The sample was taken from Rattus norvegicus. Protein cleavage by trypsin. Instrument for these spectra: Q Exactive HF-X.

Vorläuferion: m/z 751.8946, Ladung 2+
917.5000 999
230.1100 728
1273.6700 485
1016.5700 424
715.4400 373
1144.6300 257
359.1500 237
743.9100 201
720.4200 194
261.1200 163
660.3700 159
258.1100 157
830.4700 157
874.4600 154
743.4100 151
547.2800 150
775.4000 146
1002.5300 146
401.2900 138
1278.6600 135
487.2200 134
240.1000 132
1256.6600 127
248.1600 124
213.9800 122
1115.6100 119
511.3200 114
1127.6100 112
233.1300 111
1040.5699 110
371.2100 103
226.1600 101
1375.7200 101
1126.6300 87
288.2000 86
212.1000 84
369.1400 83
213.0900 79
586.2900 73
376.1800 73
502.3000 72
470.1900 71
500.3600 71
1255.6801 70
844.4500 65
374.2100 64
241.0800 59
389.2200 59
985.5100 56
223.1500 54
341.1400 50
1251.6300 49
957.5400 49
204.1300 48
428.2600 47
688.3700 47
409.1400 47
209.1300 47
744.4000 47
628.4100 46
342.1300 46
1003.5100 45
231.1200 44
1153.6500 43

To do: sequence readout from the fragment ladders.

In neutral form, the 2+ precursor at m/z 751.8946 has a mass of 1501.775 Da.

The y series goes from the C-terminus, and its starting value is water plus a proton (19.018):
y2 288.2000: +269.1822 = a gap, perhaps L/I + R
y3 401.2900: +113.0900 = L/I
y4 500.3600: +99.0700 = V
y5 628.4100: +128.0500 = Q
y6 715.4400: +87.0300 = S
y7 830.4700: +115.0300 = D
y8 917.5000: +87.0300 = S
y9 1016.5700: +99.0700 = V
y10 1144.6300: +128.0600 = Q
y11 1273.6700: +129.0400 = E
MH+ - last y ion: 229.11 = a gap, perhaps Q + T

b ladder from the N-terminus, baseline proton = 1.007:
b2 230.1100: +229.1027 = a gap, perhaps Q + T
b3 359.1500: +129.0400 = E
b4 487.2200: +128.0700 = Q
b5 586.2900: +99.0700 = V

Result: <229.1027>EQVSDSQVL<269.1822>, incomplete where a mass is shown. Leu and Ile weigh the same, so both are written L.

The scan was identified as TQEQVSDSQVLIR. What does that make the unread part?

TQ weighs 229.106, for the gap of 229.1027.
IR weighs 269.185, for the gap of 269.1822.
The whole peptide comes to 1501.774 Da, against 1501.775 measured.

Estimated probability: 99%
Fragment assignments: 212.1000: b2-H2O, 213.0900: b2-NH3, 230.1100: b2, 258.1100: internal QE, 288.2000: y2, 341.1400: b3-H2O, 342.1300: b3-NH3, 359.1500: b3, 401.2900: y3, 470.1900: b4-NH3, 487.2200: b4, 500.3600: y4, 586.2900: b5, 628.4100: y5, 715.4400: y6, 830.4700: y7, 917.5000: y8, 1016.5700: y9, 1126.6300: y10-H2O, 1127.6100: y10-NH3, 1144.6300: y10, 1255.6801: y11-H2O, 1256.6600: y11-NH3, 1273.6700: y11